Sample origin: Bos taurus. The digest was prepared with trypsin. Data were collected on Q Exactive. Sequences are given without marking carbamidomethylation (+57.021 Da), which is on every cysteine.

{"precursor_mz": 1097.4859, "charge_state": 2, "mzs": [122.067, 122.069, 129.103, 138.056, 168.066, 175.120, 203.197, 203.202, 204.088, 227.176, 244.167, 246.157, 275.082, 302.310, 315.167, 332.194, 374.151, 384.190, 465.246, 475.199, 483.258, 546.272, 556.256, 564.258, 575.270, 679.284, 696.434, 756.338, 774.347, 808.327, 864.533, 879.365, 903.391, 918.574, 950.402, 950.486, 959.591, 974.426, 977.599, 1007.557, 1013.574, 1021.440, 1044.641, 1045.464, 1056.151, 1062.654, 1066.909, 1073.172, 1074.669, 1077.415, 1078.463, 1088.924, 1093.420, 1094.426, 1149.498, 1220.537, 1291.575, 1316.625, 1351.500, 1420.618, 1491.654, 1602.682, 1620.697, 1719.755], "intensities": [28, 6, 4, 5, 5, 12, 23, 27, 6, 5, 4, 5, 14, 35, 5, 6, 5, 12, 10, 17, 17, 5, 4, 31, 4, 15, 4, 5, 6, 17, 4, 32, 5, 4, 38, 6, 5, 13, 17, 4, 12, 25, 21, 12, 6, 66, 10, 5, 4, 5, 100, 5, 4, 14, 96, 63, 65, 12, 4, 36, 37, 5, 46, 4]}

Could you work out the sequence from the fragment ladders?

Precursor m/z 1097.4859 at 2+ works out to 2192.957 Da neutral mass.

The y series is read from the C-terminus and starts from water plus a proton (19.018):
y1 175.120: +156.102 = R
y2 246.157: +71.037 = A
y? 564.258: +318.101 = residues not identified by this step
y? 679.284: +115.026 = D
y? 808.327: +129.043 = E
y? 879.365: +71.038 = A
y? 950.402: +71.037 = A
y? 1021.440: +71.038 = A
y? 1078.463: +57.023 = G
y? 1149.498: +71.035 = A
y? 1220.537: +71.039 = A
y? 1291.575: +71.038 = A
y? 1420.618: +129.043 = E
y? 1491.654: +71.036 = A
y? 1620.697: +129.043 = E
y? 1719.755: +99.058 = V
Final y -> MH+: 474.21 = residues not identified by this step

Take a proton (1.007) as the start and read the b series from the N-terminus:
b? 315.167: +314.160 = a gap that fits K + W (order open)
b? 475.199: +160.032 = C(+57.02)
b? 774.347: +299.148 = a gap that fits L/I + W (order open)
b? 903.391: +129.044 = E
b? 974.426: +71.035 = A
b? 1045.464: +71.038 = A

From these steps alone: {314.160}CVEAEAAAGAAAED{318.101}AR.

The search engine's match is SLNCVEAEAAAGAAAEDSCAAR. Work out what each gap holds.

314.160 = SLN (calculated 314.159)
318.101 = SC[+57.0215]A (calculated 318.100)
Its calculated mass is 2192.943 Da, and the precursor gives 2192.957.

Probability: 99%
Fragment assignments: y1 = 175.120 | y2 = 246.157 | int. NC = 275.082 | b3 = 315.167 | int. NCV = 374.151 | b4 = 475.199 | b5-H2O = 556.256 | y5 = 564.258 | y6 = 679.284 | b7-H2O = 756.338 | b7 = 774.347 | y7 = 808.327 | y8 = 879.365 | b8 = 903.391 | y9 = 950.402 | b9 = 974.426 | y10 = 1021.440 | b10 = 1045.464 | y11 = 1078.463 | y12 = 1149.498 | y13 = 1220.537 | y14 = 1291.575 | y15 = 1420.618 | y16 = 1491.654 | y17-H2O = 1602.682 | y17 = 1620.697 | y18 = 1719.755